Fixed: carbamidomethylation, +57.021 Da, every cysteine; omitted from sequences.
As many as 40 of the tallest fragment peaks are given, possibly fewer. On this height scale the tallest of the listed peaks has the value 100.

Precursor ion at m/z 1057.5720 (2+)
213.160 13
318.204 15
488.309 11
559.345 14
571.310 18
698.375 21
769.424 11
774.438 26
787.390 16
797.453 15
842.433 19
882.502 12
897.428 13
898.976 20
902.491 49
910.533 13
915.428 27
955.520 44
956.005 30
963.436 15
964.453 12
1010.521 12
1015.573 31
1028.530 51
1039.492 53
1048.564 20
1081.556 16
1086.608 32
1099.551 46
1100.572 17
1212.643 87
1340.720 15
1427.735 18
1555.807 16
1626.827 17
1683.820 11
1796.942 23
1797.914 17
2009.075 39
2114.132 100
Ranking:
* GVITAEDTQLAIQSGAAGIIVS	99%
Calculated monoisotopic mass: 2113.1267 Da
Precursor error: +1.3 ppm
Explained intensity: 70%
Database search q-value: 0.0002
Peptide ends: one end was not made by the enzyme
Matched peaks:
2114.132	precursor
1212.643	b12
1028.530	b10
902.491	y10
1099.551	b11
2009.075	b21
1086.608	y12
1015.573	y11
915.428	b9
774.438	y9
1796.942	b19
1048.564	precursor-H2O++
1427.735	b14
571.310	b6
1626.827	b17
787.390	b8
1081.556	b11-H2O
1555.807	b16
1340.720	b13
318.204	y3
559.345	y6
213.160	int VI
897.428	b9-H2O
1010.521	b10-H2O
488.309	y5

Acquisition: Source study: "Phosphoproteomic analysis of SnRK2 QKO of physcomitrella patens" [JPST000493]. Sample conditions: organism: Physcomitrella patens. Cleavage enzyme: trypsin. Tandem mass spectra were obtained on TripleTOF 5600.